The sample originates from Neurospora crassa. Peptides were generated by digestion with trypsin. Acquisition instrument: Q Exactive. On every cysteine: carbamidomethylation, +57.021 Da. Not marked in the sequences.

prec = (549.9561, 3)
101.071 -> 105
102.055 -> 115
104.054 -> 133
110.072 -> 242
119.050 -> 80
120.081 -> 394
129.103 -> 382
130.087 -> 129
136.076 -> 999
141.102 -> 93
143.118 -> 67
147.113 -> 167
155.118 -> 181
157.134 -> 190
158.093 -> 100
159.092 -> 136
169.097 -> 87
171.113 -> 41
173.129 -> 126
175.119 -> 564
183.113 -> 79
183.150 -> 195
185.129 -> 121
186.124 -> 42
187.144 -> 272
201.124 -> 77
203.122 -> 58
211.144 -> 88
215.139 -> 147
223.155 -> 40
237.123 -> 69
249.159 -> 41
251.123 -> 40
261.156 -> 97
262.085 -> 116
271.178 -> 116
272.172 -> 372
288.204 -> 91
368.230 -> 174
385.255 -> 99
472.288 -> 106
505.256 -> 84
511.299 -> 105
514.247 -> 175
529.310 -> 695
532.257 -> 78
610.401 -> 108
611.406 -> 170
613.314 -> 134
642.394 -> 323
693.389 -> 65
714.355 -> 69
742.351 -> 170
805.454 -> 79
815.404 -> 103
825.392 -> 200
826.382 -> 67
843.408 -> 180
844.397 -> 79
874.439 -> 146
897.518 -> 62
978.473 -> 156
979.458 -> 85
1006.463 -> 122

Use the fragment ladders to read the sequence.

The neutral mass is 1646.846 Da for the 3+ precursor at m/z 549.9561.

y series | from C-terminus | start H2O + H+ (19.018):
y1 175.119: +156.101 = R
y2 288.204: +113.085 = L/I
y3 385.255: +97.051 = P
y4 472.288: +87.033 = S
y5 529.310: +57.022 = G
y6 642.394: +113.084 = L/I
y7 805.454: +163.060 = Y
Going from the last y ion to the whole peptide (MH+): 842.40 = an unassigned stretch

Here is the b series, read from the N-terminus and starting from a proton (1.007):
b? 514.247: +513.240 = an unassigned stretch
b? 613.314: +99.067 = V
b? 742.351: +129.037 = E
b? 843.408: +101.057 = T
b? 1006.463: +163.055 = Y

That gives [513.240 Da]VETYLGSPLR; these steps do not settle the rest. L stands for leucine or isoleucine, which have the same mass.

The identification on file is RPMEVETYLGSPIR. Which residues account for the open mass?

RPME weighs 513.237, for the gap of 513.240.
The whole peptide comes to 1646.845 Da, against 1646.846 measured.

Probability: 99%
Matched peaks: 102.055 is immonium E; 104.054 is immonium M; 136.076 is immonium Y; 143.118 is int. LG-CO; 158.093 is y1-NH3; 171.113 is int. LG; 175.119 is y1; 183.150 is int. PI-CO; 211.144 is int. PI; 271.178 is y2-NH3; 288.204 is y2; 368.230 is y3-NH3; 385.255 is y3; 472.288 is y4; 511.299 is y5-H2O; 514.247 is b4; 529.310 is y5; 613.314 is b5; 642.394 is y6; 742.351 is b6; 805.454 is y7; 815.404 is a7; 825.392 is b7-H2O; 826.382 is b7-NH3; 843.408 is b7; 978.473 is a8; 1006.463 is b8